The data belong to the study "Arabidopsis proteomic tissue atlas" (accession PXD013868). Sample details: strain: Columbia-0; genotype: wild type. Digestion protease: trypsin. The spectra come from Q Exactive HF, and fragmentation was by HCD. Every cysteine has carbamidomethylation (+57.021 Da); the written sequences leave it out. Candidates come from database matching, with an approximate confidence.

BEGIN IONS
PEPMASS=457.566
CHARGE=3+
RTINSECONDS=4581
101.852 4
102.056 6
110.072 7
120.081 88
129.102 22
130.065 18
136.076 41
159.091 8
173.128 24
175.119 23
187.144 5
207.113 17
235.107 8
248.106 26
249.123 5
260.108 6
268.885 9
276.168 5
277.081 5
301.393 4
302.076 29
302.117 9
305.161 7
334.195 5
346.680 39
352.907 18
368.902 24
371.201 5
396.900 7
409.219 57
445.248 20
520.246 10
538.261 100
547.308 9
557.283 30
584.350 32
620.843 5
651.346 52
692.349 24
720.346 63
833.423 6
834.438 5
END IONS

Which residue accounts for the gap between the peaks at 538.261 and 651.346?
Delta = 113.085; match: leucine or isoleucine (L/I) (residue mass 113.084).

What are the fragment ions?
y1 +R (175.119), y3 +SF (409.219), y4 +E (538.261), y5 +L (651.346), b3 +VRD (371.201), b4 +W (557.283), b5 +Y (720.346), b6 +L (833.423), y2-NH3 (305.161), y4-H2O (520.246), b2-NH3 2+ (120.081), a5 (692.349), internal SF-CO (207.113), internal SF (235.107), immonium E (102.056), immonium Y (136.076), immonium W (159.091)

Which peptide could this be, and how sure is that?
1. VRDWYLESFR, 0.99

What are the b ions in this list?
b3, b4, b5 and b6.